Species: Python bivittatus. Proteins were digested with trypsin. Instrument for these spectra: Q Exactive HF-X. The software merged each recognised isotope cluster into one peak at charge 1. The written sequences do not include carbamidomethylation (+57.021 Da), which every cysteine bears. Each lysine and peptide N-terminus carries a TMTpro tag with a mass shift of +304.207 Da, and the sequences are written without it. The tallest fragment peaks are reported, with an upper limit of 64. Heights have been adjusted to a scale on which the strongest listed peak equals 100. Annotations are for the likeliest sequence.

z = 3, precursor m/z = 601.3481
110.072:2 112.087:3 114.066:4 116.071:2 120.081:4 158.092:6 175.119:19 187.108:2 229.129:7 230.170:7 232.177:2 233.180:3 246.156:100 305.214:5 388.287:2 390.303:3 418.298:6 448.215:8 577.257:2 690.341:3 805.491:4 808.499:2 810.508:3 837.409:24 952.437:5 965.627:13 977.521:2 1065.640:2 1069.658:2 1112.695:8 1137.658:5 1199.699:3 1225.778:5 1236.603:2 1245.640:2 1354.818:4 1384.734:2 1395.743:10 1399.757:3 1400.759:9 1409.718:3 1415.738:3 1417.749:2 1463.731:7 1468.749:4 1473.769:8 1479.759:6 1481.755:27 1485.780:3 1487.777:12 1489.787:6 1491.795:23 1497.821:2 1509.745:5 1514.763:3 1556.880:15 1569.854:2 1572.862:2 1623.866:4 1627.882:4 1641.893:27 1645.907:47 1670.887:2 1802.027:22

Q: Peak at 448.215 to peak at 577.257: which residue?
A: The step is 129.042; glutamate (E) has residue mass 129.043 and matches it.

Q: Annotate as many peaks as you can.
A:
112.087,immonium R-NH3
120.081,immonium F
158.092,y1-NH3
175.119,y1
229.129,y2-NH3
246.156,y2
305.214,cleaved tag
390.303,a1
418.298,b1
448.215,y4
577.257,y5
690.341,y6
837.409,y7
952.437,y8
965.627,b3
1112.695,b4
1225.778,b5
1354.818,b6
1384.734,y9
1556.880,b8
1802.027,prec

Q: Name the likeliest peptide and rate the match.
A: LKDFLESDAR
Conf.: confident, 99%

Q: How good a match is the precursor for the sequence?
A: The expected m/z is 601.3483, making the error -0.3 ppm.

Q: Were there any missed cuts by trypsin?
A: 1 in total, after K2.